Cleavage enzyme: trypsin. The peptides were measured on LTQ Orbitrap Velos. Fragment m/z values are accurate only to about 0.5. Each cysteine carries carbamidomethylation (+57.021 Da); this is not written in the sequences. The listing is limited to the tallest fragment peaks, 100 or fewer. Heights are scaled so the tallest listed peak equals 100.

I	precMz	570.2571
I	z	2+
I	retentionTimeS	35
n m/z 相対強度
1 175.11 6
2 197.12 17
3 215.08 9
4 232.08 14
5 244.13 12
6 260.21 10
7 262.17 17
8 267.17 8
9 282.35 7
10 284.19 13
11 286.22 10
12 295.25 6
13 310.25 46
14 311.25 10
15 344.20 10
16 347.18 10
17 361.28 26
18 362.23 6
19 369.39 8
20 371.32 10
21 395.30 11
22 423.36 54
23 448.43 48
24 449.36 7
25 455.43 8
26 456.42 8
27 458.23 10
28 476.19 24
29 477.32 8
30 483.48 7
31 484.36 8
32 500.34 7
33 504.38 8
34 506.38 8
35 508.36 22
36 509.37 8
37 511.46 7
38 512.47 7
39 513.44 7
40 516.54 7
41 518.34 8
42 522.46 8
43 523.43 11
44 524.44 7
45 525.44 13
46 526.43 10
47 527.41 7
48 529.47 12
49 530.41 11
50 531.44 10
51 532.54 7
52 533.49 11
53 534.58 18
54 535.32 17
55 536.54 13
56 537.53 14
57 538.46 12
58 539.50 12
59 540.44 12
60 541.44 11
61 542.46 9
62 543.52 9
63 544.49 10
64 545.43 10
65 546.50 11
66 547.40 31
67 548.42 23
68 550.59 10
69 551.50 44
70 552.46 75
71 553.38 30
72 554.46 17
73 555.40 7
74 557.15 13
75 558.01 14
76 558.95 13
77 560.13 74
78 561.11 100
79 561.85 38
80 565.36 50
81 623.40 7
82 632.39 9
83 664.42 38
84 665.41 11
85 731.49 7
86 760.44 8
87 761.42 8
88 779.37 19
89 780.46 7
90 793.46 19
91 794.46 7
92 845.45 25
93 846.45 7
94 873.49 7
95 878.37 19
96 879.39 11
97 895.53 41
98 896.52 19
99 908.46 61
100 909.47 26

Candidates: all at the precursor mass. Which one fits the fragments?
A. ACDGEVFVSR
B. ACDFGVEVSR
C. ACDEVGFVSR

Choice C, ACDEVGFVSR.

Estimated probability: 0.99
Assignments: {"y1": 175.11, "b2": 232.08, "y2-H2O": 244.13, "y2": 262.17, "y3-NH3": 344.20, "b3": 347.18, "y3": 361.28, "y3+i": 362.23, "b4-H2O": 458.23, "b4": 476.19, "b4+i": 477.32, "y4": 508.36, "y4+i": 509.37, "prec-H2O(2+)": 561.11, "y5": 565.36, "y6": 664.42, "y6+i": 665.41, "b7-H2O": 761.42, "b7": 779.37, "b7+i": 780.46, "y7": 793.46, "y7+i": 794.46, "b8": 878.37, "b8+i": 879.39, "y8": 908.46, "y8+i": 909.47}